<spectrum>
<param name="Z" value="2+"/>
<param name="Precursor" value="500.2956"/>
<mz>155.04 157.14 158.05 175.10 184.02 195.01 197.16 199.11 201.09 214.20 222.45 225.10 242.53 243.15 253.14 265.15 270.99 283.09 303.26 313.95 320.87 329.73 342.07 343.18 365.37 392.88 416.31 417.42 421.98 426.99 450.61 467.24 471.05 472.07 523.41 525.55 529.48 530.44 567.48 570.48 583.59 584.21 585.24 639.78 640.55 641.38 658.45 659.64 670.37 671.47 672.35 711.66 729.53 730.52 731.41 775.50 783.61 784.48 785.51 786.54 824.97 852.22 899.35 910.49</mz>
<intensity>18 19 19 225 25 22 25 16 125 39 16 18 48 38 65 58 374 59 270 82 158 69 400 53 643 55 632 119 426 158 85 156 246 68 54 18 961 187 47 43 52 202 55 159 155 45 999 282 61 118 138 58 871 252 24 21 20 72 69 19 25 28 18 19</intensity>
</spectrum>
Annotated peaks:
* 175.10 = y1+
* 303.26 = y2+
* 416.31 = y3+
* 529.48 = y4+
* 265.15 = y4++
* 658.45 = y5+
* 329.73 = y5++
* 729.53 = y6+
* 365.37 = y6++
* 421.98 = y7++
* 270.99 = b2+
* 342.07 = b3+
* 471.05 = b4+
* 584.21 = b5+
* 320.87 = y5-H2O++
* 253.14 = b2-H2O+
* 243.15 = a2+
* 417.42 = y3+ isotope
* 472.07 = b4+ isotope
* 530.44 = y4+ isotope
* 585.24 = b5+ isotope
* 659.64 = y5+ isotope
* 730.52 = y6+ isotope
Possible identities:
1) [Formyl]-EIAEILKR	90%
Modifications: formylation on the N-terminus
Molecular formula: C44H78N12O14
Monoisotopic mass: 998.5760 Da
Intensity explained: 77%
Backbone bonds with an ion: 7 of 7
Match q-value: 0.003
Species: Bacillus subtilis
Observed mass: 998.577 Da

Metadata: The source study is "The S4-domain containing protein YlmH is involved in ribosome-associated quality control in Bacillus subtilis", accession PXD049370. Organism of origin: Bacillus subtilis subsp. subtilis str. 168. Peptides were produced with trypsin as the protease. The spectra were recorded on Q Exactive Plus. Fragment m/z values are accurate only to about 0.5.